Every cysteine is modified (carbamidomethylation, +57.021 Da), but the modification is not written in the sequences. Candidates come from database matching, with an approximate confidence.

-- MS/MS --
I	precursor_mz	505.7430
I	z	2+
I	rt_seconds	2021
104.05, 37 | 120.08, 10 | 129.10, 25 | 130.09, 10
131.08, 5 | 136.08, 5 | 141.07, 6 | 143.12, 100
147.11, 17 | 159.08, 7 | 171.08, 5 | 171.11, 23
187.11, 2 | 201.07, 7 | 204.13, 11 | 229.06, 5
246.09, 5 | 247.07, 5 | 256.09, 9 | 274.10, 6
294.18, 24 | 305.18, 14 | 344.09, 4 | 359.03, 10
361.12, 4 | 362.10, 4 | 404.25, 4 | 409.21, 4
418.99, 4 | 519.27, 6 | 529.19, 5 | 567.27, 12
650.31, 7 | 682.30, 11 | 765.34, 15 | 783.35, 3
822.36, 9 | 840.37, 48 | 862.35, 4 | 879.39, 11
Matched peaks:
- y1, 147.11
- y2, 294.18
- y3, 409.21
- y5, 567.27
- y6, 682.30
- y7, 783.35
- y8, 840.37
- b2, 171.11
- y1-H2O, 129.10
- y1-NH3, 130.09
- y7-H2O, 765.34
- y8-H2O, 822.36
- a2, 143.12
- internal-GT-CO, 131.08
- internal-GT-H2O, 141.07
- internal-GT, 159.08
- internal-GTD-H2O, 256.09
- internal-GTD, 274.10
- imm F, 120.08
ID: AVGTDGTDFK
Reliability: confident
Next best: none found
Molecular formula: C43H67N11O17
Precursor error: -0.2 ppm
Bond coverage: 7 of 9
Protein match: Bm4826 (Bm4826, A0A0K0JGC3)
Protein's organism: Brugia malayi
Neutral mass: 1009.471 Da
Order not fixed by the main ion series: A1-V2, G6-T7

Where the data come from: Species sampled: Brugia malayi. Sample conditions: material: whole worms; time: adult female; treatment: PNGase F deglycosylation in 18O water; extract: total tryptic peptides (no enrichment). The peptides come from proteins digested with trypsin. The peptide ions were fragmented by HCD; the mass spectrometer was Q Exactive.